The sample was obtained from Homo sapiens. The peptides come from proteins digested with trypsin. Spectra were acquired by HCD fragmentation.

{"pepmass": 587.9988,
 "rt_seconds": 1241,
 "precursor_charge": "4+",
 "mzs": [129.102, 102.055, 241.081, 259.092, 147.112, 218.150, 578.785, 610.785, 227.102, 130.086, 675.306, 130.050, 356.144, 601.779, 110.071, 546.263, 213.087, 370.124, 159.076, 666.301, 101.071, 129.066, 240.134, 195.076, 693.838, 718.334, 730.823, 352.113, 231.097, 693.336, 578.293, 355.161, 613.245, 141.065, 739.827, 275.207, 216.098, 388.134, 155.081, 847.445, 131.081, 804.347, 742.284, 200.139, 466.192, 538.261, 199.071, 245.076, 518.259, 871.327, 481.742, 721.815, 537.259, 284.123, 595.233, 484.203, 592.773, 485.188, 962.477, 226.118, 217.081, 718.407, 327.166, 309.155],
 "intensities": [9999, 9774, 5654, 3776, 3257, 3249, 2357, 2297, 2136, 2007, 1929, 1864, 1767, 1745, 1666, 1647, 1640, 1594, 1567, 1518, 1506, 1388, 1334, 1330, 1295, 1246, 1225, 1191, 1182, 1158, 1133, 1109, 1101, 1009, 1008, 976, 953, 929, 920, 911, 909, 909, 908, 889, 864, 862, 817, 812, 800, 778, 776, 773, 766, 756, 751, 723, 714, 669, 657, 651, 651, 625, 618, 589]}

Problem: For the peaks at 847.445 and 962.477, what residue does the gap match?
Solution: Gap: 115.032 | Match: aspartate (D) | Residue mass: 115.027

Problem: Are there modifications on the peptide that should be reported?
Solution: Negative.

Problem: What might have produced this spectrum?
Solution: AGPEEEEEEEEEDEEGEKKK
Confidence in the match: 0.99

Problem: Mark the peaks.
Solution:
- a2+, 101.07
- immonium E, 102.06
- b2+, 129.07
- y1-H2O+, 129.10
- y1-NH3+, 130.09
- y1+, 147.11
- b3+, 226.12
- y2+, 275.21
- internal GPE, 284.12
- a4+, 327.17
- b4+, 355.16
- internal PEE, 356.14
- internal EEE-H2O, 370.12
- internal EEE, 388.13
- b5-H2O+, 466.19
- y8++, 481.74
- b5+, 484.20
- internal PEEE, 485.19
- y9-H2O++, 537.26
- y9++, 546.26
- b6-H2O+, 595.23
- y10-H2O++, 601.78
- y10++, 610.79
- b6+, 613.25
- y11-H2O++, 666.30
- y11++, 675.31
- y6+, 718.41
- y12-H2O++, 730.82
- y12++, 739.83
- b7+, 742.28
- y13++, 804.35
- y7+, 847.45
- b8+, 871.33
- y8+, 962.48

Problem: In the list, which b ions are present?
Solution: b2, b3, b4, b5, b6, b7 and b8.

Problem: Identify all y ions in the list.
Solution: y1, y2, y6, y7, y8, y9, y10, y11, y12 and y13.